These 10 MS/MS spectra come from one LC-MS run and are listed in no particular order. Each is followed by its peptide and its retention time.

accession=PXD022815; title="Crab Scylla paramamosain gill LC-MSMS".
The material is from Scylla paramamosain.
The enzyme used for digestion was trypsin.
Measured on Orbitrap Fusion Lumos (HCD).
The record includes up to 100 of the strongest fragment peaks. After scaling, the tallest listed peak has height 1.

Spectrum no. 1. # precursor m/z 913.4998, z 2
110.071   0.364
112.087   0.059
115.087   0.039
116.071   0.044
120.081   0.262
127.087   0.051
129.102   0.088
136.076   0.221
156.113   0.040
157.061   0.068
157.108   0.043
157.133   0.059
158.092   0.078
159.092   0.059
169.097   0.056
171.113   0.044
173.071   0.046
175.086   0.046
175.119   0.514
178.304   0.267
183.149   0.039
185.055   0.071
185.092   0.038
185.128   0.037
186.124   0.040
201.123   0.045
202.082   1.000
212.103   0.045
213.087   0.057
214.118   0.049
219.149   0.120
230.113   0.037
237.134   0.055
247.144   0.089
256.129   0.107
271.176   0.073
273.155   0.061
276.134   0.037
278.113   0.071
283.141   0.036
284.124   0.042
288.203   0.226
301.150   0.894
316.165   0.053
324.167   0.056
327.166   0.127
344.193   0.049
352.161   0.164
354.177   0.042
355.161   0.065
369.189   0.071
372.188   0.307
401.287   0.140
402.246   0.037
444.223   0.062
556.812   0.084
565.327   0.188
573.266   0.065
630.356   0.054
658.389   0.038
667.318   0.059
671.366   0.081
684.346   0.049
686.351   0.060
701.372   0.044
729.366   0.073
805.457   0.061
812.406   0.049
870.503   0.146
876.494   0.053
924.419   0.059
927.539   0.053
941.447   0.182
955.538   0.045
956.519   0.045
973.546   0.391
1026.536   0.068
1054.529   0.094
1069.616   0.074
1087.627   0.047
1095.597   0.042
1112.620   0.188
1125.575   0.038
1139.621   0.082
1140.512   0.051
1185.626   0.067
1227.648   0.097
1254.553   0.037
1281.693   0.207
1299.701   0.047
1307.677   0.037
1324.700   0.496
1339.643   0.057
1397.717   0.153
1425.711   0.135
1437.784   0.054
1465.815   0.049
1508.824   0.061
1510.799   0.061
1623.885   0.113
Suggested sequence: SNVAIPDRPAFQELIR
Chance of being right: 0.99
Other contenders: none close
Fragment ions: 112.087 = imm(R-NH3); 120.081 = imm(F); 157.108 = y1-H2O; 157.133 = int AI-CO; 158.092 = y1-NH3; 169.097 = int PA; 171.113 = int VA; 175.119 = y1; 185.055 = b2-NH3; 185.092 = int PD-CO; 185.128 = int AI; 186.124 = int NV-CO; 202.082 = b2; 213.087 = int PD; 214.118 = int NV; 271.176 = y2-NH3; 273.155 = a3; 276.134 = int FQ; 283.141 = b3-H2O; 284.124 = b3-NH3; 288.203 = y2; 301.150 = b3; 316.165 = int PAF; 344.193 = a4; 354.177 = b4-H2O; 355.161 = b4-NH3; 369.189 = int PDR; 372.188 = b4; 401.287 = y3; 444.223 = int PAFQ; 556.812 = y9-NH3^2; 565.327 = y9^2; 573.266 = int PAFQE; 658.389 = y5; 671.366 = y11^2; 684.346 = int PDRPAF; 686.351 = int PAFQEL; 805.457 = y6; 876.494 = y7; 955.538 = y8-H2O; 956.519 = y8-NH3; 973.546 = y8; 1112.620 = y9-NH3; 1227.648 = y10-NH3; 1324.700 = y11-NH3; 1397.717 = a13; 1425.711 = b13; 1437.784 = y12-NH3; 1508.824 = y13-NH3
RT: 46.9 min

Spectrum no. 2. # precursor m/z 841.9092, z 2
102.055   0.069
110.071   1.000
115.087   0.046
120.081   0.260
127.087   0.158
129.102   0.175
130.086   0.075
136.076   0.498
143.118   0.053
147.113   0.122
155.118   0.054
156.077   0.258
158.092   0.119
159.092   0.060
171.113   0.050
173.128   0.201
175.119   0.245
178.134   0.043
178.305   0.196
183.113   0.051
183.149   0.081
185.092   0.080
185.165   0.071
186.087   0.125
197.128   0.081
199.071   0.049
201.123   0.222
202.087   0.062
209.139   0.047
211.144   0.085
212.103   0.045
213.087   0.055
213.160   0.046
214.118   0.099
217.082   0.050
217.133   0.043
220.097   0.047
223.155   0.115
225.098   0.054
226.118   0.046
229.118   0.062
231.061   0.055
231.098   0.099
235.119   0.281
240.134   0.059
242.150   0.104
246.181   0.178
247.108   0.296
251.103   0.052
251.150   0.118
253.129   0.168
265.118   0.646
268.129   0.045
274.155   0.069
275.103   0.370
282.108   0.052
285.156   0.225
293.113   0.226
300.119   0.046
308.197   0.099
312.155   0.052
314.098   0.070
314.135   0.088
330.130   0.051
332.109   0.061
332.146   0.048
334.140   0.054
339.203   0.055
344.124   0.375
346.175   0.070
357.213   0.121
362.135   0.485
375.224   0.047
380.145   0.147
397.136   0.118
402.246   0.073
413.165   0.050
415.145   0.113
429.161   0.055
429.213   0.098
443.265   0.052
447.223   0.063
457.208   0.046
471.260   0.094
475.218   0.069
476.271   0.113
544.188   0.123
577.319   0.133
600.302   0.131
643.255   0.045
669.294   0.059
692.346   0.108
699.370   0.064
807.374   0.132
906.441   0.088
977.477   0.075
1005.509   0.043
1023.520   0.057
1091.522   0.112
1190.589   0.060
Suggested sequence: EYSLVNAVDDTTEVK
Chance of being right: 0.99
Other contenders: none close
Fragment ions: 102.055 = a1; 129.102 = y1-H2O; 130.086 = y1-NH3; 136.076 = imm(Y); 147.113 = y1; 246.181 = y2; 265.118 = a2; 275.103 = b2-H2O; 285.156 = int VNA; 293.113 = b2; 314.098 = int DDT-H2O; 314.135 = int TTE-H2O; 330.130 = int VDD; 332.109 = int DDT; 332.146 = int TTE; 357.213 = y3-H2O; 362.135 = b3-H2O; 375.224 = y3; 380.145 = b3; 475.218 = b4-H2O; 476.271 = y4; 577.319 = y5; 692.346 = y6; 807.374 = y7; 906.441 = y8; 977.477 = y9; 1091.522 = y10; 1190.589 = y11
RT: 40.9 min

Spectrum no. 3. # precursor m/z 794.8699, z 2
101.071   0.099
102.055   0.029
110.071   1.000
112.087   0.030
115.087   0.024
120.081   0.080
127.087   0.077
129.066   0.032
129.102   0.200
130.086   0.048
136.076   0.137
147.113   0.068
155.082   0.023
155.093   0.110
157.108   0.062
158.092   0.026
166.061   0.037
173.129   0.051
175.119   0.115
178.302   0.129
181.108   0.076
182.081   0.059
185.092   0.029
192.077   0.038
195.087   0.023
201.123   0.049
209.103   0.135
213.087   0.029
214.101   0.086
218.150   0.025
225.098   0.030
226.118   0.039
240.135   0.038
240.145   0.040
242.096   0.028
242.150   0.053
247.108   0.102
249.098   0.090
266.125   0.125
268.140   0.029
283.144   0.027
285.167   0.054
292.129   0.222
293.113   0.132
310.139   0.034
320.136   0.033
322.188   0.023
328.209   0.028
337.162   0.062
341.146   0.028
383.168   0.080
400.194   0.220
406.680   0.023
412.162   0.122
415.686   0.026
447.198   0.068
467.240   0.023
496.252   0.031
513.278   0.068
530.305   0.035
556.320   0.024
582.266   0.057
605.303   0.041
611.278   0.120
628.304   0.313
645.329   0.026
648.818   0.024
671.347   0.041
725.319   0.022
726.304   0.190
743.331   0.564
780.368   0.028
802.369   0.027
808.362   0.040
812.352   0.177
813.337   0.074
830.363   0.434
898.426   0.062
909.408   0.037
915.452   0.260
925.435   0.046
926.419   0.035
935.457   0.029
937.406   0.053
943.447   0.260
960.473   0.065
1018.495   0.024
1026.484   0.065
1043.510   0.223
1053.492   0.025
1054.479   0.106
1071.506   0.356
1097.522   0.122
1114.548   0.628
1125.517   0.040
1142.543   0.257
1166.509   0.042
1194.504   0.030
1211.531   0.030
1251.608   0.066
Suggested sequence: RQDLDDSLQAHQY
Chance of being right: 0.99
Other contenders: none close
Fragment ions: 101.071 = imm(Q); 110.071 = imm(H); 112.087 = imm(R-NH3); 136.076 = imm(Y); 173.129 = int SL-CO; 181.108 = int AH-CO; 182.081 = y1; 201.123 = int SL; 209.103 = int AH; 242.150 = int LQ; 266.125 = int HQ; 268.140 = b2-NH3; 285.167 = b2; 292.129 = y2-H2O; 293.113 = y2-NH3; 310.139 = y2; 337.162 = int QAH; 383.168 = b3-NH3; 400.194 = b3; 406.680 = b7-H2O^2; 415.686 = b7^2; 447.198 = y3; 496.252 = b4-NH3; 513.278 = b4; 611.278 = b5-NH3; 628.304 = b5; 725.319 = b6-H2O; 726.304 = b6-NH3; 743.331 = b6; 802.369 = a7; 812.352 = b7-H2O; 813.337 = b7-NH3; 830.363 = b7; 915.452 = a8; 925.435 = b8-H2O; 926.419 = b8-NH3; 943.447 = b8; 1043.510 = a9; 1053.492 = b9-H2O; 1054.479 = b9-NH3; 1071.506 = b9; 1114.548 = a10; 1125.517 = b10-NH3; 1142.543 = b10
RT: 19.3 min

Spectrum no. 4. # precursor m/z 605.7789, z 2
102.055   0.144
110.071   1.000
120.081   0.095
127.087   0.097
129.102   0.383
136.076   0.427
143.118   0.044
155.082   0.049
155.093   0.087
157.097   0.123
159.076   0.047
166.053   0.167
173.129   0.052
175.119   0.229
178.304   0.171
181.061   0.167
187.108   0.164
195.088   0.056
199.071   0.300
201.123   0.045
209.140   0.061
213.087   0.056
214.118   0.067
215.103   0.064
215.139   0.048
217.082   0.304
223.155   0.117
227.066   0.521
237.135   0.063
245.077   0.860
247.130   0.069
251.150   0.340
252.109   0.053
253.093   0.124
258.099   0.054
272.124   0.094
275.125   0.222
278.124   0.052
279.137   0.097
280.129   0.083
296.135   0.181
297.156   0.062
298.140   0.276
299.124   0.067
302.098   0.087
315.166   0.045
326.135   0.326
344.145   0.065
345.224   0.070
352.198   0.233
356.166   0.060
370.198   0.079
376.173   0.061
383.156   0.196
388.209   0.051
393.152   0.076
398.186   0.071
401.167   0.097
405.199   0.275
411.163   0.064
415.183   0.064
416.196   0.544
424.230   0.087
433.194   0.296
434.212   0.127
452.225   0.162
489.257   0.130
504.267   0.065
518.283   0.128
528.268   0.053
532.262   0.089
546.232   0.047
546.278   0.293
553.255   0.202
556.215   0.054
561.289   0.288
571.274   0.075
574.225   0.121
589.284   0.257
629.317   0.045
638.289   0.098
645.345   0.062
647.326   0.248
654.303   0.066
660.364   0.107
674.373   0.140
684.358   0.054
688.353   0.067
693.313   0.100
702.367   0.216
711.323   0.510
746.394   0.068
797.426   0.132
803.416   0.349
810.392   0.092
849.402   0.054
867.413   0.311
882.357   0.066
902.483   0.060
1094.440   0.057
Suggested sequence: EDVGVGTHHLM[Oxidation]
Chance of being right: 0.99
Other contenders: none close
Fragment ions: 102.055 = a1; 110.071 = imm(H); 166.053 = y1; 214.118 = int GVG; 215.139 = y2-CH4SO; 217.082 = a2; 227.066 = b2-H2O; 245.077 = b2; 272.124 = int DVG; 278.124 = int GTH-H2O; 279.137 = y2; 296.135 = int GTH; 315.166 = int GVGT; 326.135 = b3-H2O; 344.145 = b3; 352.198 = y3-CH4SO; 356.166 = y6^2; 376.173 = int THH; 383.156 = b4-H2O; 388.209 = int HHL; 398.186 = b8^2; 401.167 = b4; 416.196 = y3; 433.194 = int GTHH; 434.212 = y8^2; 489.257 = y4-CH4SO; 553.255 = y4; 647.326 = y6-CH4SO; 654.303 = y5; 693.313 = y6-H2O; 711.323 = y6; 746.394 = y7-CH4SO; 803.416 = y8-CH4SO; 810.392 = y7; 849.402 = y8-H2O; 867.413 = y8; 902.483 = y9-CH4SO
RT: 14.7 min

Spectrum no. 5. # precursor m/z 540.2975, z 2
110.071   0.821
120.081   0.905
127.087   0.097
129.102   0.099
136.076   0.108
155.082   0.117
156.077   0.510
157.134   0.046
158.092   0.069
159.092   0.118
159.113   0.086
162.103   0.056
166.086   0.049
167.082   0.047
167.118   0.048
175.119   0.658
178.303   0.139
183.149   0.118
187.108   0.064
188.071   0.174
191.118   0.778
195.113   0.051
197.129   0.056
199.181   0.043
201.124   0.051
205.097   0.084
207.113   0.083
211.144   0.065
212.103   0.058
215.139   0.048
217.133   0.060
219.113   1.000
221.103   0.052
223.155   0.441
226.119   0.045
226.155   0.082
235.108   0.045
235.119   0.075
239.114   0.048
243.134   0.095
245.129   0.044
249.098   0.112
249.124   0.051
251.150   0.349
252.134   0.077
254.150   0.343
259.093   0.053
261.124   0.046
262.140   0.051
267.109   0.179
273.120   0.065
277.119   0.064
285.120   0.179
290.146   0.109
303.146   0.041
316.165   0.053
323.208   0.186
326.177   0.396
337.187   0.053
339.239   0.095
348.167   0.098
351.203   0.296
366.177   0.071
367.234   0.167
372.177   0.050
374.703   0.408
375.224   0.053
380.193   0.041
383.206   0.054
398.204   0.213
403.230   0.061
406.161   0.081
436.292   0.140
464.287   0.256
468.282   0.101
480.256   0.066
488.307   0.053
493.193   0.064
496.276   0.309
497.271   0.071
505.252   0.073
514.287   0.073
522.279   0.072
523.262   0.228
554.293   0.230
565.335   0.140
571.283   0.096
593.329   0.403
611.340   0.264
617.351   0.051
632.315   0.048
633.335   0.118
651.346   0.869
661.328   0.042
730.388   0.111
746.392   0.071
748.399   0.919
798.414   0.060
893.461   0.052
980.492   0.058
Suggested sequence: FALPPGVLEH
Chance of being right: 0.99
Other contenders: none close
Fragment ions: 110.071 = imm(H); 120.081 = imm(F); 127.087 = int PG-CO; 155.082 = int PG; 156.077 = y1; 167.118 = int PP-CO; 183.149 = int LP-CO; 191.118 = a2; 195.113 = int PP; 211.144 = int LP; 215.139 = int LE-CO; 219.113 = b2; 243.134 = int LE; 252.134 = int PPG; 254.150 = int PGV; 267.109 = y2-H2O; 285.120 = y2; 326.177 = y6^2; 351.203 = int PPGV; 367.234 = int PGVL; 374.703 = y7^2; 380.193 = y3-H2O; 398.204 = y3; 464.287 = int PPGVL; 496.276 = int PGVLE; 497.271 = y4; 554.293 = y5; 593.329 = int PPGVLE; 633.335 = y6-H2O; 651.346 = y6; 730.388 = y7-H2O; 748.399 = y7
RT: 44.5 min

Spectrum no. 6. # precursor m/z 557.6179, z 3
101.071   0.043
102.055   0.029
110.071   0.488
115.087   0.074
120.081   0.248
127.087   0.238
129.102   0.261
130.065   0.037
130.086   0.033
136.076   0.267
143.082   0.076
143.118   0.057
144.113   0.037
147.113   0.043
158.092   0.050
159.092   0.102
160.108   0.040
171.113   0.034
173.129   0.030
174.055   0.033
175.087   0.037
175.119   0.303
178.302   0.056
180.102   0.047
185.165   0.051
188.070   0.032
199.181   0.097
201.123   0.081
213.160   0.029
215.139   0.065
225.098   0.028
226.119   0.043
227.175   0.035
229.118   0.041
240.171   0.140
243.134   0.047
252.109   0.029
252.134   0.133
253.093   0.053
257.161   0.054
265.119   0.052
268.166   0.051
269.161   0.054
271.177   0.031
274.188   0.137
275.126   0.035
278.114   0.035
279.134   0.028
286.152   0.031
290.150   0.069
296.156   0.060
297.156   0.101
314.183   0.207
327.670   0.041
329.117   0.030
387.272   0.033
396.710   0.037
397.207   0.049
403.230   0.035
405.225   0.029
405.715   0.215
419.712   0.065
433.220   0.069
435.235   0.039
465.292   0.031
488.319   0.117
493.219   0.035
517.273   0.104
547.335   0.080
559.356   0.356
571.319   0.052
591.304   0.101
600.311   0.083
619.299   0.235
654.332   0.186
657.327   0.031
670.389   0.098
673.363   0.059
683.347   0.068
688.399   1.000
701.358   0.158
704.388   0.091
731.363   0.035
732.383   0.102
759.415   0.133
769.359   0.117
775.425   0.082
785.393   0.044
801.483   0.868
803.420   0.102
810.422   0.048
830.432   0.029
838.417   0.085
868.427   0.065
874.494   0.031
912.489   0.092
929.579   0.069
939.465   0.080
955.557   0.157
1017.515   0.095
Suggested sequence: REFWIAVDHNEVR
Chance of being right: 0.99
Other contenders: none close
Fragment ions: 102.055 = imm(E); 110.071 = imm(H); 120.081 = imm(F); 158.092 = y1-NH3; 159.092 = imm(W); 175.119 = y1; 257.161 = y2-NH3; 274.188 = y2; 286.152 = b2; 327.670 = y5^2; 403.230 = y3; 405.225 = a3; 433.220 = b3; 517.273 = y4; 591.304 = a4; 619.299 = b4; 654.332 = y5; 704.388 = a5; 732.383 = b5; 769.359 = y6; 775.425 = a6; 803.420 = b6; 868.427 = y7; 939.465 = y8; 1017.515 = b8
RT: 25.4 min

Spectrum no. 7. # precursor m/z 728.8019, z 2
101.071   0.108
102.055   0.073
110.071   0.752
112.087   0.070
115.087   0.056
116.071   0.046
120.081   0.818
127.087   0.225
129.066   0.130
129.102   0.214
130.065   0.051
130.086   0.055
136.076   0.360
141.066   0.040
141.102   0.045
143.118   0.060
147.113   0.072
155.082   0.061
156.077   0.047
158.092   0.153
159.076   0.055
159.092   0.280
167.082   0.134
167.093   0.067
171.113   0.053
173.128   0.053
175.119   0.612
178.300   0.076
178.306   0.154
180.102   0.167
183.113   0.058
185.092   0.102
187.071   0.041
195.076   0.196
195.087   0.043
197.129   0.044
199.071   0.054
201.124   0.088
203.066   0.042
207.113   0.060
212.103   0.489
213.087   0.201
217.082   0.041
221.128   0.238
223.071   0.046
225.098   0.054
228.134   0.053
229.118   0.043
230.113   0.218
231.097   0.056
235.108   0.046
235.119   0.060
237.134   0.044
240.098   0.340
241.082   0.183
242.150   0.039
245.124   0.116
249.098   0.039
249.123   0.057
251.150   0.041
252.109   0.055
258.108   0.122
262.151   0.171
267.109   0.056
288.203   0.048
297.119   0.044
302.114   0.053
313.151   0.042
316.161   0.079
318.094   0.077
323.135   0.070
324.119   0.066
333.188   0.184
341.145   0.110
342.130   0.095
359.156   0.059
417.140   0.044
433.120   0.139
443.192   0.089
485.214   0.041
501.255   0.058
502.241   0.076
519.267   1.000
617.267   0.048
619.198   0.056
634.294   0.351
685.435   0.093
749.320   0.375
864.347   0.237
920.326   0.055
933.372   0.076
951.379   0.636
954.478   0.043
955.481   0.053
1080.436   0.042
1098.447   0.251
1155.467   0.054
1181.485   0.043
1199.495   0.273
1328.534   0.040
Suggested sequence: QETFSDDDWASR
Chance of being right: 0.99
Other contenders: none close
Fragment ions: 101.071 = a1; 102.055 = imm(E); 112.087 = imm(R-NH3); 120.081 = imm(F); 141.066 = int AS-H2O; 158.092 = y1-NH3; 159.076 = int AS; 159.092 = imm(W); 175.119 = y1; 203.066 = int SD; 207.113 = int FS-CO; 213.087 = int ET-H2O; 221.128 = int TF-CO; 230.113 = a2; 231.097 = int ET; 235.108 = int FS; 240.098 = b2-H2O; 241.082 = b2-NH3; 245.124 = y2-NH3; 249.123 = int TF; 258.108 = b2; 262.151 = y2; 302.114 = int DW; 316.161 = y3-NH3; 318.094 = int SDD; 333.188 = y3; 341.145 = b3-H2O; 342.130 = b3-NH3; 359.156 = b3; 417.140 = int DDW; 433.120 = int SDDD; 501.255 = y4-H2O; 502.241 = y4-NH3; 519.267 = y4; 617.267 = y5-NH3; 634.294 = y5; 749.320 = y6; 864.347 = y7; 920.326 = b8-H2O; 933.372 = y8-H2O; 951.379 = y8; 1080.436 = y9-H2O; 1098.447 = y9; 1181.485 = y10-H2O; 1199.495 = y10; 1328.534 = y11
RT: 26.9 min

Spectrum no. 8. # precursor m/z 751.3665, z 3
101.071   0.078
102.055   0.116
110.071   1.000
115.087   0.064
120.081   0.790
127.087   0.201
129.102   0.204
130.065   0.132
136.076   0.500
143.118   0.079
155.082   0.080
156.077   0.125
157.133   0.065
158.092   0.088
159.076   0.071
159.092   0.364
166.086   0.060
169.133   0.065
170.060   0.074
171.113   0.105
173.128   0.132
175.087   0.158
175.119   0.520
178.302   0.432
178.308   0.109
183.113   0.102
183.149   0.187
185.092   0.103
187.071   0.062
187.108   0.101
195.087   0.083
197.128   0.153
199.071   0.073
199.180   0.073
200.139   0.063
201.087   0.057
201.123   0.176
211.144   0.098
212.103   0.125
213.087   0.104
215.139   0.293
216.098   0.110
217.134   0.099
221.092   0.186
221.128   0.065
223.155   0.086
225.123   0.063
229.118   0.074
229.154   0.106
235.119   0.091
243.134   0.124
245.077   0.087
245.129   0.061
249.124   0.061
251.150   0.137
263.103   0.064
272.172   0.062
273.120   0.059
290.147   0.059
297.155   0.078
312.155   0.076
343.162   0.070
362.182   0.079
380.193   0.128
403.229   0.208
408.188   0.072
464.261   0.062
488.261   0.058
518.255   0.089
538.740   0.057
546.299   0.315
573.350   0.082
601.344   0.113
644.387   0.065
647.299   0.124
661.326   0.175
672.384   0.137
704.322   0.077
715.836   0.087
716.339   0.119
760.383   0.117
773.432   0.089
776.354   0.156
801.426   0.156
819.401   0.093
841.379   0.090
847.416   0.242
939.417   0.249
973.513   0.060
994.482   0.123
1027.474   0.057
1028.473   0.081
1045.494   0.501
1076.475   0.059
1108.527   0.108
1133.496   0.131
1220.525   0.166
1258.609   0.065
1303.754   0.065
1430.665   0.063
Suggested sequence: RFPSLAEEDVNFSIEDIDR
Chance of being right: 0.99
Other contenders: none close
Fragment ions: 102.055 = imm(E); 120.081 = imm(F); 158.092 = y1-NH3; 175.119 = y1; 273.120 = y2-NH3; 290.147 = y2; 403.229 = y3; 488.261 = b4; 518.255 = y4; 573.350 = a5; 601.344 = b5; 644.387 = a6; 647.299 = y5; 672.384 = b6; 760.383 = y6; 773.432 = a7; 801.426 = b7; 847.416 = y7; 994.482 = y8; 1028.473 = b9-NH3; 1045.494 = b9; 1108.527 = y9; 1258.609 = b11
RT: 52.9 min

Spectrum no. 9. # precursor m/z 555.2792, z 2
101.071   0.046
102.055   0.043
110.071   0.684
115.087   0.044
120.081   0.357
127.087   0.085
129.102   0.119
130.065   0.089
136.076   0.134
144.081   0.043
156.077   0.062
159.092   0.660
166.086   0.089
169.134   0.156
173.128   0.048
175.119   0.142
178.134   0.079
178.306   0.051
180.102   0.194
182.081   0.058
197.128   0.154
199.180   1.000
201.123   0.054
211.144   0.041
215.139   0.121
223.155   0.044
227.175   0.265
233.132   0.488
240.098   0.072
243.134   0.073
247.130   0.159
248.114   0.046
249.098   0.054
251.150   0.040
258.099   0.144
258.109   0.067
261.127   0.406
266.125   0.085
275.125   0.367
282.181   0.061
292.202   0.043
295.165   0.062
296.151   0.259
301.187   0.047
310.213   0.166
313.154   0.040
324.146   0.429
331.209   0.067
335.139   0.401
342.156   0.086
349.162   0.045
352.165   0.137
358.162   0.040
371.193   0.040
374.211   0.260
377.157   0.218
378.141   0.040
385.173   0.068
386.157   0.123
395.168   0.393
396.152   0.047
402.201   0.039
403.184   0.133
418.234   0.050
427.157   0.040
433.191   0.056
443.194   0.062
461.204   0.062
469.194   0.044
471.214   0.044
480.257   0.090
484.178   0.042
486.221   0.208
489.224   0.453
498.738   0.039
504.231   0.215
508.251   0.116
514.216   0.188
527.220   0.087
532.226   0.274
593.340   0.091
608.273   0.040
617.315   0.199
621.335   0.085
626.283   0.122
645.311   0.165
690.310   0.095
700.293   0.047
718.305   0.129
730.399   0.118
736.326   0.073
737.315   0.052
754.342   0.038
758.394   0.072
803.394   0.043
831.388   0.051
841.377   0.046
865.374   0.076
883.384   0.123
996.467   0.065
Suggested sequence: LLEQHHWF
Chance of being right: 0.99
Other contenders: none close
Fragment ions: 101.071 = imm(Q); 102.055 = imm(E); 110.071 = imm(H); 120.081 = imm(F); 159.092 = imm(W); 166.086 = y1; 199.180 = a2; 227.175 = b2; 352.165 = y2; 371.193 = int LEQ; 377.157 = int EQH-H2O; 395.168 = int EQH; 403.184 = int QHH; 433.191 = y6-H2O^2; 461.204 = int HHW; 471.214 = y3-H2O; 489.224 = y3; 498.738 = y7^2; 508.251 = int LEQH; 532.226 = int EQHH; 593.340 = a5; 608.273 = y4-H2O; 621.335 = b5; 626.283 = y4; 730.399 = a6; 737.315 = y5-NH3; 754.342 = y5; 758.394 = b6; 865.374 = y6-H2O; 883.384 = y6; 996.467 = y7
RT: 30.7 min

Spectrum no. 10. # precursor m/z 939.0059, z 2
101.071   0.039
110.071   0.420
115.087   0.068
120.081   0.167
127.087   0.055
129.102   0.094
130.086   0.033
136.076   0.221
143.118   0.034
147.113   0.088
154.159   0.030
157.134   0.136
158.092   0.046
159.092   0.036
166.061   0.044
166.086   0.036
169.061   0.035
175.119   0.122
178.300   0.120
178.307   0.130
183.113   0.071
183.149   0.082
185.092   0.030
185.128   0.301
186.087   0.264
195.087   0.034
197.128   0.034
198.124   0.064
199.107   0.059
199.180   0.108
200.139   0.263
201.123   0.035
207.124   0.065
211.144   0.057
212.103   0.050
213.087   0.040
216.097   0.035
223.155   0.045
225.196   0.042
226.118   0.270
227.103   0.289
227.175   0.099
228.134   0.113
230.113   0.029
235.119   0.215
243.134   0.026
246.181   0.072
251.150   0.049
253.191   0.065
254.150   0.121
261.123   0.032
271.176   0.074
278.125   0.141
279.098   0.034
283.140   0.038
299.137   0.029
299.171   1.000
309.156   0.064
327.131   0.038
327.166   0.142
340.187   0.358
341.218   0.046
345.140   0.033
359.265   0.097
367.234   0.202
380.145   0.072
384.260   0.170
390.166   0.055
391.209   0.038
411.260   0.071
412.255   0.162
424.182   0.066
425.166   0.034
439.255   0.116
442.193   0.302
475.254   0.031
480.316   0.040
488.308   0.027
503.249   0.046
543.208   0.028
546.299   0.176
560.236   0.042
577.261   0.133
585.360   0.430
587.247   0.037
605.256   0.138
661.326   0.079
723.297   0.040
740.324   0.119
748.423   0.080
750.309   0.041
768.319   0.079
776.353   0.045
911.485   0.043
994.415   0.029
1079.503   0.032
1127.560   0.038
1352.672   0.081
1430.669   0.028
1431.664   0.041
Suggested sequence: IANILPQTDYYPELVK
Chance of being right: 0.99
Other contenders: none close
Fragment ions: 101.071 = imm(Q); 129.102 = y1-H2O; 130.086 = y1-NH3; 136.076 = imm(Y); 147.113 = y1; 157.134 = a2; 185.128 = b2; 246.181 = y2; 271.176 = a3; 299.171 = b3; 309.156 = int PQT-H2O; 327.131 = int QTD-H2O; 327.166 = int PQT; 340.187 = int PEL; 341.218 = int NIL; 345.140 = int QTD; 359.265 = y3; 380.145 = int TDY; 384.260 = a4; 390.166 = int YPE; 412.255 = b4; 439.255 = int PELV; 442.193 = int PQTD; 488.308 = y4; 503.249 = int YPEL; 543.208 = int TDYY; 585.360 = y5; 605.256 = int PQTDY; 748.423 = y6; 768.319 = int PQTDYY; 911.485 = y7; 1127.560 = y9; 1352.672 = y11
RT: 53.6 min